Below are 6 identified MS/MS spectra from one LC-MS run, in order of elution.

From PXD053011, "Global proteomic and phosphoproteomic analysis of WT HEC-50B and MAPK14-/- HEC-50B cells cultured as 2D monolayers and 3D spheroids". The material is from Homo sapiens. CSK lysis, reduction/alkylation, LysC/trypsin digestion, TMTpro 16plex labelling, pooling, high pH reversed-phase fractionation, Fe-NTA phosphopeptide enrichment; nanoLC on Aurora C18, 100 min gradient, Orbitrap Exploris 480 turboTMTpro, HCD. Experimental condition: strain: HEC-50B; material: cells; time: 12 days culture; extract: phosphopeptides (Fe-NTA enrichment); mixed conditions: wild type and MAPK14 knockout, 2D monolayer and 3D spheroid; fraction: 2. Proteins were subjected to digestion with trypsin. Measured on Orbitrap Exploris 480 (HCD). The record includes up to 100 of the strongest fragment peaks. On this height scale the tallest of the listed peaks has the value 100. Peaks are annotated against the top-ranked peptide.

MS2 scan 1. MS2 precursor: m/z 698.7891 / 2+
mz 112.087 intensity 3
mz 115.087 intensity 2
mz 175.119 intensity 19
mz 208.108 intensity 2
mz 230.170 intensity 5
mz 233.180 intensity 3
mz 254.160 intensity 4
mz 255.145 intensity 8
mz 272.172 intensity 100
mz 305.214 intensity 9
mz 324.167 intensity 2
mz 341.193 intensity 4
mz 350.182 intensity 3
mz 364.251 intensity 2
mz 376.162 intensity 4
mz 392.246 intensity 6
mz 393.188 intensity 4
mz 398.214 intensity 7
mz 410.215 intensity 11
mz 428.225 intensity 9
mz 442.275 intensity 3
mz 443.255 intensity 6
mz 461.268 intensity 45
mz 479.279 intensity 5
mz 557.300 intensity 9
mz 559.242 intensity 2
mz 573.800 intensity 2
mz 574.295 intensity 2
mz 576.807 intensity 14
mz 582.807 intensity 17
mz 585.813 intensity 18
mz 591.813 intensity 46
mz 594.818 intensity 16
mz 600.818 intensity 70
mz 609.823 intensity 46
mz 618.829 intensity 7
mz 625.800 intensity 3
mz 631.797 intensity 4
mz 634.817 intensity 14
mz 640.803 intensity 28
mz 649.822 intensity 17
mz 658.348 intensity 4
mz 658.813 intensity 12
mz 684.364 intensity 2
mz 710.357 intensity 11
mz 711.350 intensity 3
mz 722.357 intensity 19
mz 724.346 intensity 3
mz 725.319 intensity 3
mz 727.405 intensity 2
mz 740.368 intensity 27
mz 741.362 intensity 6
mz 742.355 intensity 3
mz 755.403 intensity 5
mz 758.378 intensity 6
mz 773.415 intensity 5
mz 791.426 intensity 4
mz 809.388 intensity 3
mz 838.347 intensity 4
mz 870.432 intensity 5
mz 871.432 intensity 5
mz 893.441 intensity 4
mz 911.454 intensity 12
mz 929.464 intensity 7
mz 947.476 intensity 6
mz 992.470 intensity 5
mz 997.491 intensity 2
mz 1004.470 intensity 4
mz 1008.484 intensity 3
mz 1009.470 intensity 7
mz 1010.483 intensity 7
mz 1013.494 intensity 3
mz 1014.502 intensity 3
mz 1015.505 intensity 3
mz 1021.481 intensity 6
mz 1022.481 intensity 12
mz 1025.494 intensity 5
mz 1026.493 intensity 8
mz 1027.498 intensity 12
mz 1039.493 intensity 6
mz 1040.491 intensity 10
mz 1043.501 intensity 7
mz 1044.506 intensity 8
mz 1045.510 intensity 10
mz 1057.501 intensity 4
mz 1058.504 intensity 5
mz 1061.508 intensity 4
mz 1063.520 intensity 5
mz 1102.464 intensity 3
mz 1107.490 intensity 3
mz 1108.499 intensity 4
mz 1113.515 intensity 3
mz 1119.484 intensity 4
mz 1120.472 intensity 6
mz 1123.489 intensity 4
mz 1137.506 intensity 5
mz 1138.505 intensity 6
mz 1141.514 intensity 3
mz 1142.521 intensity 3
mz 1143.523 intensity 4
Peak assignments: [(272.172, "y2"), (461.268, "b2-H3PO4"), (740.368, "y8-H3PO4"), (175.119, "y1"), (428.225, "y4-H3PO4"), (305.214, "cleaved tag"), (255.145, "y2-NH3"), (392.246, "b1"), (773.415, "b6-H3PO4"), (341.193, "y3-H3PO4"), (254.160, "y2-H2O"), (838.347, "y8"), (725.319, "b4-H2O"), (112.087, "Imm-R-NH3"), (559.242, "b2"), (364.251, "a1")]
Peptide call: [TMTpro]-SS[Phospho]PSGASS[Phospho]PR
Probability: 85%
Competing matches: other (15%)
Protein: E3 ubiquitin-protein ligase MYCBP2 (MYCBP2, O75592) | Taxon: Homo sapiens | Order not shown by the fragments: P3-S8

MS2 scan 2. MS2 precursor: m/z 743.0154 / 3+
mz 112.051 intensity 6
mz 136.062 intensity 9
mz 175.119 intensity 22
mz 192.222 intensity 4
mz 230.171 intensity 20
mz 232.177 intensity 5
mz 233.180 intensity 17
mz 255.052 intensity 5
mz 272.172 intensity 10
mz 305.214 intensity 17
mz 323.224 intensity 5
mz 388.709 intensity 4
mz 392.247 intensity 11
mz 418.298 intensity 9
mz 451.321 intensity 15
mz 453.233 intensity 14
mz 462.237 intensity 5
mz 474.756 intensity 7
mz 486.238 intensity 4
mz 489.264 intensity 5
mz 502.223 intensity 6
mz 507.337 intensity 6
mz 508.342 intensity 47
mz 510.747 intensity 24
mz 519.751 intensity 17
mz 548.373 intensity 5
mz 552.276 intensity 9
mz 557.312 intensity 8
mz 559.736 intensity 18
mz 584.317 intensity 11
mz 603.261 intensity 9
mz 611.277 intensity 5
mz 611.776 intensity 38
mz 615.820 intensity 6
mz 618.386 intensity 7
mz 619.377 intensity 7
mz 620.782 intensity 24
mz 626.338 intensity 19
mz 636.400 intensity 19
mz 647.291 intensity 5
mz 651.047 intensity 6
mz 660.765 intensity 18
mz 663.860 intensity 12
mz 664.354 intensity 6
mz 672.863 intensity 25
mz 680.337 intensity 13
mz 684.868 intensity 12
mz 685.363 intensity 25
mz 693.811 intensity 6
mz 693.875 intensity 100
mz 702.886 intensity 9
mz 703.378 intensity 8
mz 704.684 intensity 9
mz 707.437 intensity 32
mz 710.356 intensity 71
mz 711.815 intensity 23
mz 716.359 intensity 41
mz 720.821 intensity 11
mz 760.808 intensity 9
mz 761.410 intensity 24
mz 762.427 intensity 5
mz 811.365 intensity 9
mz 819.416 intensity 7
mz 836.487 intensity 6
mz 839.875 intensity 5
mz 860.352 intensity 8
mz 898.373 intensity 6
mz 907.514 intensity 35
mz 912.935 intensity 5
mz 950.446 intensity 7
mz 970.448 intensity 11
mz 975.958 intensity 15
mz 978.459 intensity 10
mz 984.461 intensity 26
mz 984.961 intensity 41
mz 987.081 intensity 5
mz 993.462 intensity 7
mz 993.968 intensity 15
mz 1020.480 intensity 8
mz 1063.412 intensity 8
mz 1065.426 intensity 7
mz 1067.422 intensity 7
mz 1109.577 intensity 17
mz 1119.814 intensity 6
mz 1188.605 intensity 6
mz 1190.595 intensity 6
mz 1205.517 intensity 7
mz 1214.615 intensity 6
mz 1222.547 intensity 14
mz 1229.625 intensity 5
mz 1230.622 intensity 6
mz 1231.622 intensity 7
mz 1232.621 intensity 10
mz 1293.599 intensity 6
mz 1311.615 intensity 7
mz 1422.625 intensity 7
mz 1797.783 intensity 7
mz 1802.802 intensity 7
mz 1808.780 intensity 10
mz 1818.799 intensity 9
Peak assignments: [(710.356, "parent-H3PO4+++"), (508.342, "y2"), (611.776, "b8-H3PO4++"), (907.514, "y6"), (707.437, "y4"), (510.747, "b6-H3PO4++"), (711.815, "b10-H3PO4++"), (636.400, "y3"), (559.736, "b6++"), (660.765, "b8++"), (1109.577, "y8"), (305.214, "cleaved tag"), (451.321, "y1"), (1222.547, "b8-H3PO4"), (453.233, "b5-H3PO4++"), (680.337, "b3"), (392.247, "b1"), (760.808, "b10++"), (811.365, "b12-H3PO4++"), (552.276, "b2"), (1020.480, "b6-H3PO4"), (860.352, "b12++"), (1422.625, "b10-H3PO4"), (619.377, "y3-NH3"), (819.416, "b4-NH3"), (502.223, "b5++"), (836.487, "y5"), (839.875, "b13-H3PO4++"), (647.291, "b9-H3PO4++")]
Peptide call: [TMTpro]-SC[Carbamidomethyl]QRS[Phospho]DSDAEAQGK[TMTpro]
Probability: 99%
Protein: 5'-AMP-activated protein kinase catalytic subunit alpha-1 (PRKAA1, Q13131) | Taxon: Homo sapiens | Order not shown by the fragments: R4-S5, S7-D8

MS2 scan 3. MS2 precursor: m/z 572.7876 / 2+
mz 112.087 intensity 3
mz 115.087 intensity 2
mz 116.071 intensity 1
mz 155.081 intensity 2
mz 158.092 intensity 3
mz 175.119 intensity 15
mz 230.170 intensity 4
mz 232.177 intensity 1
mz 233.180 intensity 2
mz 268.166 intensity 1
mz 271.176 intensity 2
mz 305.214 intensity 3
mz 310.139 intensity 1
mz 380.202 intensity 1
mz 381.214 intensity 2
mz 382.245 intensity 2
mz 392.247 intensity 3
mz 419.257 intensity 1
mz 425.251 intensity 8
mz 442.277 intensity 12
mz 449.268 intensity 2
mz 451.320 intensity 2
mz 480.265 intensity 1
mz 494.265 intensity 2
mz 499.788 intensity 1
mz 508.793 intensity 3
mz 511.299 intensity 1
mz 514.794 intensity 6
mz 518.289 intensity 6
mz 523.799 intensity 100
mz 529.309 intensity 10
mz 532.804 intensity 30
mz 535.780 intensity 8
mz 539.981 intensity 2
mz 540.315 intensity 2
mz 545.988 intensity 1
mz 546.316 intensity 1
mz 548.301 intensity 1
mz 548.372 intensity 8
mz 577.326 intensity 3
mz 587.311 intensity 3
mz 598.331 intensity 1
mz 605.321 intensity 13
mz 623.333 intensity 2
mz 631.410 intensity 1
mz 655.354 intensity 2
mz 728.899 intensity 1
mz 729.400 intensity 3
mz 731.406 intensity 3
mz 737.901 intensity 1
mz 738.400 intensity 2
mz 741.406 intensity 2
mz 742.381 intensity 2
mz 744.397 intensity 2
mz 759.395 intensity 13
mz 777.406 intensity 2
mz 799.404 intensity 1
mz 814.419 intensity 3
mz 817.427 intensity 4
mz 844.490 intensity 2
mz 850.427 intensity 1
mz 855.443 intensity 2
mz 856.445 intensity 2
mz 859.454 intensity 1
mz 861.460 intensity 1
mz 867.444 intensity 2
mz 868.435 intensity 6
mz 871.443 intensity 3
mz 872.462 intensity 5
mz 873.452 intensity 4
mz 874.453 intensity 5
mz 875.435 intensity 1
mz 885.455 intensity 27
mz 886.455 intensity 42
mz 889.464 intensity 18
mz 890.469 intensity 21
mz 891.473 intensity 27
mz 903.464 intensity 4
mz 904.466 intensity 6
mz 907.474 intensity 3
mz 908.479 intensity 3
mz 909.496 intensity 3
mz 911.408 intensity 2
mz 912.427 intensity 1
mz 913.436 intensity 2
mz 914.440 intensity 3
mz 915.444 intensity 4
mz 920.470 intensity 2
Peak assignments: [(523.799, "parent-H3PO4++"), (175.119, "y1"), (605.321, "b4-H3PO4"), (759.395, "b6-H3PO4"), (442.277, "y4"), (529.309, "y5"), (425.251, "y4-NH3"), (518.289, "b3-H3PO4"), (305.214, "cleaved tag"), (392.247, "b1"), (158.092, "y1-NH3"), (112.087, "Imm-R-NH3"), (655.354, "y7-H3PO4"), (271.176, "y2-NH3"), (449.268, "b2"), (511.299, "y5-H2O"), (268.166, "PGL internal"), (598.331, "y6-H3PO4")]
Peptide call: [TMTpro]-SGS[Phospho]SPGLR
Probability: 95%
Protein: Serine/arginine repetitive matrix protein 2 (SRRM2, Q9UQ35) | Taxon: Homo sapiens | Order not shown by the fragments: P5-L7

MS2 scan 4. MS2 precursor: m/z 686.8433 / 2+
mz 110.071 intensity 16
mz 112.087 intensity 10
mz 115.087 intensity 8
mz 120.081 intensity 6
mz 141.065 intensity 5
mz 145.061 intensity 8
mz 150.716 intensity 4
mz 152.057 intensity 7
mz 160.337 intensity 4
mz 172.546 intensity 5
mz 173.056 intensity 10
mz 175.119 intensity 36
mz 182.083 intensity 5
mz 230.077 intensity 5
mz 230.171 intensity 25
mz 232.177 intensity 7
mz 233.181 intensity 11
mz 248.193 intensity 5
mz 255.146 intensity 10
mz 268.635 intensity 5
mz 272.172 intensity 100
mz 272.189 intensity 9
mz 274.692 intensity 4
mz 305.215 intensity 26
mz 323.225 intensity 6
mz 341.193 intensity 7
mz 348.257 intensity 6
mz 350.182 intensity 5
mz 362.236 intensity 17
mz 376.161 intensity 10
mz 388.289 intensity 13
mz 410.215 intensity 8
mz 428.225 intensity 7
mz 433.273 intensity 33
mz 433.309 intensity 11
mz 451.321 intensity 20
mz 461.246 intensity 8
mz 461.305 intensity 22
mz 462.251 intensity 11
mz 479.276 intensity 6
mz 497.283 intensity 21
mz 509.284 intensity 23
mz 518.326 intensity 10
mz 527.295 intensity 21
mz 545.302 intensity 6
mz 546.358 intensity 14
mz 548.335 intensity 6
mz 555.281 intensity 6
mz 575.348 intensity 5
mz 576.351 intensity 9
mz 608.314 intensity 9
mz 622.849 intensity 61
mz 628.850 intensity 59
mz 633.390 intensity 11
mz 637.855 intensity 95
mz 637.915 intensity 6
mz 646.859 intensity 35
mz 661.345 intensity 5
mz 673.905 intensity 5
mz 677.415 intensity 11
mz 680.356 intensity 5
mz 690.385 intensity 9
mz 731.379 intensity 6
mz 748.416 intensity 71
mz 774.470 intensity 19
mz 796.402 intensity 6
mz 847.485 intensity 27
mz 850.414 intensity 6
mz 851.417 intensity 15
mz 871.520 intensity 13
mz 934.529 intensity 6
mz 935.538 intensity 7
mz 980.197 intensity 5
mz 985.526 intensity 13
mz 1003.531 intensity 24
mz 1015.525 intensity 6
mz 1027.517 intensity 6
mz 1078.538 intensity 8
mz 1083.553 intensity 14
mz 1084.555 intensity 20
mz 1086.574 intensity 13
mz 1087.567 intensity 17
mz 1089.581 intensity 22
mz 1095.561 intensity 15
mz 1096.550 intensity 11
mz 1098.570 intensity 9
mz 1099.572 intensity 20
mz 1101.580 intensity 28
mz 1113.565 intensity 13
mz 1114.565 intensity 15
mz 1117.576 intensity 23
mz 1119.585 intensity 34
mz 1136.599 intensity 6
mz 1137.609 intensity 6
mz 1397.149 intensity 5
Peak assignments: [(272.172, "y2"), (637.855, "parent-H3PO4++"), (748.416, "b4"), (175.119, "y1"), (433.273, "b1"), (847.485, "b5"), (305.215, "cleaved tag"), (1003.531, "b7-H3PO4"), (527.295, "y5-H3PO4"), (546.358, "b2"), (633.390, "b3"), (255.146, "y2-NH3"), (112.087, "Imm-R-NH3"), (428.225, "y4-H3PO4"), (341.193, "y3-H3PO4")]
Peptide call: [TMTpro]-QLSDVSS[Phospho]PR
Probability: 98%
Protein: Ankycorbin (RAI14, Q9P0K7) | Taxon: Homo sapiens | Order not shown by the fragments: S6-S7

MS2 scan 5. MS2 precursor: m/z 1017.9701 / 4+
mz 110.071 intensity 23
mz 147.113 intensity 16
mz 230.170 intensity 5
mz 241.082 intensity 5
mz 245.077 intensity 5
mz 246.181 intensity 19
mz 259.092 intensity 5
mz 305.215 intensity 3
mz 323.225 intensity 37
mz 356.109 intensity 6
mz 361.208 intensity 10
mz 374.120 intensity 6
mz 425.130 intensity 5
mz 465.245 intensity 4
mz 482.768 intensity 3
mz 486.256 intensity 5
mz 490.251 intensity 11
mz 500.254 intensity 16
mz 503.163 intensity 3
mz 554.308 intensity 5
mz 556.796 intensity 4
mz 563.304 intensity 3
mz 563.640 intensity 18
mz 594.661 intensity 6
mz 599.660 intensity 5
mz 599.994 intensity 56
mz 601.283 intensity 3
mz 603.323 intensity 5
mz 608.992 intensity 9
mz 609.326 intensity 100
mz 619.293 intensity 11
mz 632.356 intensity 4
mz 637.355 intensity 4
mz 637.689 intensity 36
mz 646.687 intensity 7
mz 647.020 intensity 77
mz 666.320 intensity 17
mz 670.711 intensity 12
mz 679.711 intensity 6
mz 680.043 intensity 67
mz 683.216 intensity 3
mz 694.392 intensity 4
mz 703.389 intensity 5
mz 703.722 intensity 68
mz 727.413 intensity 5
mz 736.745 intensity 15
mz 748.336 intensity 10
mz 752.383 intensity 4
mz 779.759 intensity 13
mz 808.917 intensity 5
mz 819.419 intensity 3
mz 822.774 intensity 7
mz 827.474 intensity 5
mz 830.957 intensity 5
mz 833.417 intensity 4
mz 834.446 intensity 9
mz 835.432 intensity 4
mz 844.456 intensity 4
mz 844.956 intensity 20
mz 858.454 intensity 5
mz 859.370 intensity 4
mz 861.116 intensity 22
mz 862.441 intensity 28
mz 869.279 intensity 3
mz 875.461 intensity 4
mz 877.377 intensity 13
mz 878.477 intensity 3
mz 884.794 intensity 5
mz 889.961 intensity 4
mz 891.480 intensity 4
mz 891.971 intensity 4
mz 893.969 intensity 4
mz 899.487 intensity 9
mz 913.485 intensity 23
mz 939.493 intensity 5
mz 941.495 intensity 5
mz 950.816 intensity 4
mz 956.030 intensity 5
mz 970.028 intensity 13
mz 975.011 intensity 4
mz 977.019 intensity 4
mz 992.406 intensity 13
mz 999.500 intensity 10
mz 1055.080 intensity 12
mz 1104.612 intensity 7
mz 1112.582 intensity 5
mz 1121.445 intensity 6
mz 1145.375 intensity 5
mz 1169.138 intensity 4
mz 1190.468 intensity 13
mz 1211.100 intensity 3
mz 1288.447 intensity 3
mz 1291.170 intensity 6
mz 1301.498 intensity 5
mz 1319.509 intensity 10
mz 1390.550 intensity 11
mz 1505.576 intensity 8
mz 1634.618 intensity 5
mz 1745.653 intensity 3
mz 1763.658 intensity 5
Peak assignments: [(862.441, "b6"), (110.071, "Imm-H"), (666.320, "b4"), (500.254, "b7++"), (748.336, "y10-NH3++"), (999.500, "b7"), (834.446, "a6"), (1112.582, "b8"), (858.454, "b14-H3PO4++"), (808.917, "b13-H3PO4++"), (465.245, "b1"), (752.383, "b12-H3PO4++"), (556.796, "b8++"), (893.969, "b15-H3PO4++"), (305.215, "cleaved tag")]
Peptide call: [TMTpro]-C[Carbamidomethyl]GSGPVHIS[Phospho]GQHLVAVEEDAESEDEEEEDVK[TMTpro]
Probability: 90%
Protein: Nucleophosmin (NPM1, P06748) | Taxon: Homo sapiens | Order not shown by the fragments: G2-G4, P5-V6, S9-K31

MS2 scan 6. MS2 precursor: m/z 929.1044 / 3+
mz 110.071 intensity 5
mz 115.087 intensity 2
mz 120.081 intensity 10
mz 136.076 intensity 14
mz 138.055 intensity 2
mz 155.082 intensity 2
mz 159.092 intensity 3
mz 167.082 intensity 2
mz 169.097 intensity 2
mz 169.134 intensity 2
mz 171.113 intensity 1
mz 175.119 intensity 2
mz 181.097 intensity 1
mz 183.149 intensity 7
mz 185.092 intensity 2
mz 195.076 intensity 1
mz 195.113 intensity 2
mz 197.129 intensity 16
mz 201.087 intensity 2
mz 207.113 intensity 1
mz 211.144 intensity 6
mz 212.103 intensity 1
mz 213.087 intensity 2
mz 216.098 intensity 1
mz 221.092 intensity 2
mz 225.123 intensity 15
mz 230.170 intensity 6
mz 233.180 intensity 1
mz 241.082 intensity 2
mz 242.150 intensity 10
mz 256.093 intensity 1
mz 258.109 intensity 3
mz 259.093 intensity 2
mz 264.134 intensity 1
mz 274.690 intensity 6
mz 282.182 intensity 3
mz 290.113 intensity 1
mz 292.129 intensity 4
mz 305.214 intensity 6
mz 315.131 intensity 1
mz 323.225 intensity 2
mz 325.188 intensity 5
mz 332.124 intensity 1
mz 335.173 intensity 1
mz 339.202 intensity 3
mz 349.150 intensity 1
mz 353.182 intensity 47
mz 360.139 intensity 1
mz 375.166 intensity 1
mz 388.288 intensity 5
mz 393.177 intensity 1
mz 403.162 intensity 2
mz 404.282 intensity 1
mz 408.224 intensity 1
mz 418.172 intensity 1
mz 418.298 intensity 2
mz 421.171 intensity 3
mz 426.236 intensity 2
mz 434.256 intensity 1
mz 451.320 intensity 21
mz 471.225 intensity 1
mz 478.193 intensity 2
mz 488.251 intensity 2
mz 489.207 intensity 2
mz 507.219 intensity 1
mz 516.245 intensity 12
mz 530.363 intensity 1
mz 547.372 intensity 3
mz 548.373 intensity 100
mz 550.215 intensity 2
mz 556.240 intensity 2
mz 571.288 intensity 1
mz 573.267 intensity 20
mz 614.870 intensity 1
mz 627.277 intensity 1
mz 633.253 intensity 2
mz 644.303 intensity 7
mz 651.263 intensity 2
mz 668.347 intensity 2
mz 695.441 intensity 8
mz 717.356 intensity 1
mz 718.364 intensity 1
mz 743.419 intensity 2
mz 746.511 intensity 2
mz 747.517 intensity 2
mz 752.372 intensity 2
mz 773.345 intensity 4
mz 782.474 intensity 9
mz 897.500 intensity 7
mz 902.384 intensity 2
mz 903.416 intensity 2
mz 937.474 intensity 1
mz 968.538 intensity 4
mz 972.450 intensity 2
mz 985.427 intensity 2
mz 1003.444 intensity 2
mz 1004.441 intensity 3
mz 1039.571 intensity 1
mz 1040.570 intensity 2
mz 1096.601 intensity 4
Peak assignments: [(548.373, "y2"), (353.182, "b3-H3PO4"), (451.320, "y1"), (573.267, "b5-H3PO4"), (225.123, "b2-H3PO4"), (136.076, "Imm-Y"), (516.245, "b4-H3PO4"), (242.150, "LQ internal"), (120.081, "Imm-F"), (782.474, "y4"), (695.441, "y3"), (897.500, "y5"), (183.149, "PL-CO internal"), (644.303, "b6-H3PO4"), (305.214, "cleaved tag"), (274.690, "y2++"), (211.144, "PL internal"), (968.538, "y6"), (773.345, "b7-H3PO4"), (292.129, "QY internal"), (1096.601, "y8"), (421.171, "YGAE internal"), (258.109, "GAE internal"), (282.182, "PLA internal"), (1004.441, "b9-H3PO4 iso1"), (339.202, "PLAG internal"), (902.384, "b8-H3PO4"), (1003.444, "b9-H3PO4"), (259.093, "EE internal"), (221.092, "YG internal"), (426.236, "PLAGS internal"), (241.082, "EE-H2O internal"), (1040.570, "y7 iso1"), (201.087, "AE internal"), (360.139, "EET internal"), (1039.571, "y7"), (530.363, "y2-H2O"), (264.134, "QY-CO internal"), (216.098, "AGS internal"), (315.131, "GAAD internal"), (349.150, "QYG internal")]
Peptide call: [Acetyl]-S[Phospho]LQYGAEETPLAGSYGAADSFPK[TMTpro]
Probability: 99%
Protein: Ras-related GTP-binding protein C (RRAGC, Q9HB90) | Taxon: Homo sapiens | Order not shown by the fragments: S1-Y15